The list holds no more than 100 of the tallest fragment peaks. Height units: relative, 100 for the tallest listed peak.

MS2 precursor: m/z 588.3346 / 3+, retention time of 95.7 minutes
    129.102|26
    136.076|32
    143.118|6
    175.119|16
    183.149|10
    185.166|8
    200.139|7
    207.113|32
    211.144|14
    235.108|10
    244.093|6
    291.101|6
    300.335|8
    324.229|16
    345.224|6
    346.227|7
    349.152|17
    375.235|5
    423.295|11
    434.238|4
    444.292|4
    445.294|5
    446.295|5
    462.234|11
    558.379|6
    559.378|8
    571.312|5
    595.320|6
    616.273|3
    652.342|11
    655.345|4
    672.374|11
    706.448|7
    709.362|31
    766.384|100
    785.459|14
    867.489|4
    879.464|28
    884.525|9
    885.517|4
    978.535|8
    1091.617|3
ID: SFNIPLLVLGGGGYTVR - secure
Mods: none; Elemental formula: C82H131N21O22; Calculated mass: 1761.9778 Da; Precursor mass error: +2.4 ppm; Intensity explained: 76%; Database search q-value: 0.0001; Source protein: Histone deacetylase 3 (Hdac3, O88895); Organism: Mus musculus
What each peak is: 175.119 y1, 375.235 y3, 595.320 y5, 652.342 y6, 709.362 y7, 766.384 y8, 879.464 y9, 978.535 y10, 1091.617 y11, 235.108 b2, 349.152 b3, 462.234 b4, 672.374 b6, 785.459 b7, 884.525 b8, 655.345 b6-NH3, 207.113 a2, 434.238 a4, 183.149 internal IP-CO, 211.144 internal IP, 324.229 internal IPL, 423.295 internal PLLV, 136.076 immonium Y

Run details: Biological source: Mus musculus. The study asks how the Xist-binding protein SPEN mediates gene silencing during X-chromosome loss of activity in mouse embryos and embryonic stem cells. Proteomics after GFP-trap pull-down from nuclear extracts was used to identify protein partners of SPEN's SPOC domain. Sample conditions: material: nuclear extract; extract: GFP-trap immunoprecipitate. Digestion protease: trypsin. Mass spectrometer Q Exactive HF-X, fragmentation HCD.